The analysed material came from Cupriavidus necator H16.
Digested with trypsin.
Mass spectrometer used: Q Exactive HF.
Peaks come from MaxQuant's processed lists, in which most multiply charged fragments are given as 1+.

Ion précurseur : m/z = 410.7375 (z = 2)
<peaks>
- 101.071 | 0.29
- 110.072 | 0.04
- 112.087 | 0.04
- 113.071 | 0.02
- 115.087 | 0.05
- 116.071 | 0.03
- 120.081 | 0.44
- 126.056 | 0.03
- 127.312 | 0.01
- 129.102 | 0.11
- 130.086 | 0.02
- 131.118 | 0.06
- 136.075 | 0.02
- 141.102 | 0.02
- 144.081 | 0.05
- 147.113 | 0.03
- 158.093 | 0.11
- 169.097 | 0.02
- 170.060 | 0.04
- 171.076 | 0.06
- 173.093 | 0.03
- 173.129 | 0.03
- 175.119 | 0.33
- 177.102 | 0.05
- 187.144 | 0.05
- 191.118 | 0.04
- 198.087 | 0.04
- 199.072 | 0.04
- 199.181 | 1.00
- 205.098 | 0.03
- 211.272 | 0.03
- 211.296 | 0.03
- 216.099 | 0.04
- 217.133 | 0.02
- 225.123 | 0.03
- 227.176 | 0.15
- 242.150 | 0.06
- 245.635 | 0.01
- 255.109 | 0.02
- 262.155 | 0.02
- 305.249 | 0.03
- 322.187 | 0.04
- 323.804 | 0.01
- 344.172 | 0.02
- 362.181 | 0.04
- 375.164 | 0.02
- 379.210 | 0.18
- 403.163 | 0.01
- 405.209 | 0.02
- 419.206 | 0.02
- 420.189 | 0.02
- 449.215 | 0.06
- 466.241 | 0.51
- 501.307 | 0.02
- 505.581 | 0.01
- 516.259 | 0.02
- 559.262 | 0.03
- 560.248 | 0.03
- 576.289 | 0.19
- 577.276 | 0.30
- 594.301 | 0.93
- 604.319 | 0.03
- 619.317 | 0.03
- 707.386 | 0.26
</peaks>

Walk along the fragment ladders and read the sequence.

Precursor m/z 410.7375 at 2+ works out to 819.460 Da neutral mass.

y ions, from the C-terminus, starting at water plus a proton (19.018):
y1 175.119: +156.101 = R
y2 322.187: +147.068 = F
y3 379.210: +57.023 = G
y4 466.241: +87.031 = S
y5 594.301: +128.060 = Q
y6 707.386: +113.085 = L/I
From the end of the y ladder to the whole peptide (MH+): 113.08 = L/I

This spectrum was matched to LLQSGFR, which has a computed mass of 819.460 Da. The steps do not tell L from I, so the letters chosen there are not shown by the ladders.

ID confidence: firm
Ion assignments: 101.071 = immonium Q; 112.087 = immonium R-NH3; 120.081 = immonium F; 158.093 = y1-NH3+; 175.119 = y1+; 177.102 = internal-GF-CO; 198.087 = internal-QS-H2O; 199.181 = a2+; 205.098 = internal-GF; 216.099 = internal-QS; 227.176 = b2+; 242.150 = internal-LQ; 322.187 = y2+; 362.181 = y3-NH3+; 379.210 = y3+; 420.189 = internal-QSGF; 449.215 = y4-NH3+; 466.241 = y4+; 576.289 = y5-H2O+; 577.276 = y5-NH3+; 594.301 = y5+; 707.386 = y6+